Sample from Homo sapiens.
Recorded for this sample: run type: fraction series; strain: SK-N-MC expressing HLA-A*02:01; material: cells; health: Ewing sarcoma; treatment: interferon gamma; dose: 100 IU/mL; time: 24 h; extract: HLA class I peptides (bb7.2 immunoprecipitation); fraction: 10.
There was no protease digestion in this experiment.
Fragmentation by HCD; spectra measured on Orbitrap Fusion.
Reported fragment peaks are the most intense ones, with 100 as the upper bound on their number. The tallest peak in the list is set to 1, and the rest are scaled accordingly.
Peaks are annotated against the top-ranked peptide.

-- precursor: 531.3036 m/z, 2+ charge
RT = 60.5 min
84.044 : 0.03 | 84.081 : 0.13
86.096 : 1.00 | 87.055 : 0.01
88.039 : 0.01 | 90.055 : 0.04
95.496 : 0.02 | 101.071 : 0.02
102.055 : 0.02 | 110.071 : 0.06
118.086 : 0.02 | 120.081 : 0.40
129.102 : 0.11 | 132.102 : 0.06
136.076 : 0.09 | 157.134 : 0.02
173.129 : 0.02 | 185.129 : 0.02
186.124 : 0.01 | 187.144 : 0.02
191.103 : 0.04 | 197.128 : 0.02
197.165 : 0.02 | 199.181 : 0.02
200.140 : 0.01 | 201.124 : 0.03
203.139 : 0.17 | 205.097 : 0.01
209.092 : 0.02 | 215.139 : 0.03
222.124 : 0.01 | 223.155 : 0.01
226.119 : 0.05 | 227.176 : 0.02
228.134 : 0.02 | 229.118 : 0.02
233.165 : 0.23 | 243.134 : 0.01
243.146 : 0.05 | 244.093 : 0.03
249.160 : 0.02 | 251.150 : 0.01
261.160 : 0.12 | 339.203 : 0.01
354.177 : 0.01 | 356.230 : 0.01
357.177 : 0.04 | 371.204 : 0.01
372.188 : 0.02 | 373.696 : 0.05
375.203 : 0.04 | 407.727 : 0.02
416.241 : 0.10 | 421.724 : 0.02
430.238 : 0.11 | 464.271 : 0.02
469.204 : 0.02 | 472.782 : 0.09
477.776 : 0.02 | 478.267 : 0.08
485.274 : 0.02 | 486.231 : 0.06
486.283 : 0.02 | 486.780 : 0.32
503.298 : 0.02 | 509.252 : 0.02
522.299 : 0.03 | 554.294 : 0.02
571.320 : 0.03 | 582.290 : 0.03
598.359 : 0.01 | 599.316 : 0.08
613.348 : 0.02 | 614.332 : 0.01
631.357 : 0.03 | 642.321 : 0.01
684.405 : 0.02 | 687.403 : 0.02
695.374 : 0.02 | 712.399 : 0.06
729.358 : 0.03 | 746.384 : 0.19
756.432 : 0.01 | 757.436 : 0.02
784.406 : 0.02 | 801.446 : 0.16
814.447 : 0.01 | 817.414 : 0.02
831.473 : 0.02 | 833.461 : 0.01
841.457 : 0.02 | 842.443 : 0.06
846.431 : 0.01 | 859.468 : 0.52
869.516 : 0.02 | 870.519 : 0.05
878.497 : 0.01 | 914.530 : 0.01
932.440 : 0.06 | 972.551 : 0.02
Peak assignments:
90.055 y1 +A
203.139 y2 +L
687.403 y6
801.446 y7 +N
914.530 y8 +L
261.160 b2 +FL
375.203 b3 +N
503.298 b4 +K
631.357 b5 +Q
746.384 b6 +D
373.696 b6++
859.468 b7 +L
430.238 b7++
972.551 b8 +L
486.780 b8++
185.129 y2-H2O
613.348 b5-H2O
614.332 b5-NH3
729.358 b6-NH3
841.457 b7-H2O
842.443 b7-NH3
421.724 b7-NH3++
477.776 b8-H2O++
478.267 b8-NH3++
233.165 a2
831.473 a7
522.299 parent-H2O++
199.181 int LL-CO
200.140 int LN-CO
201.124 int DL-CO
227.176 int LL
228.134 int LN
229.118 int DL
243.146 int NK
244.093 int QD
356.230 int LNK
357.177 int QDL
371.204 int NKQ
372.188 int KQD
485.274 int KQDL
486.231 int NKQD
84.044 Q-NH3 immonium
84.081 K-NH3 immonium
86.096 L/I immonium
87.055 N immonium
88.039 D immonium
101.071 Q immonium
120.081 F immonium
Best match: FLNKQDLLA
Confidence in the match: confident
Formula: C49H80N12O14
Calculated mass: 1060.5917 Da
Mass error: +0.9 ppm
Cleavages seen: 8 of 8
Protein match: Guanine nucleotide-binding protein G(s) subunit alpha isoforms short (GNAS, P63092)
Stretches of unproven order: none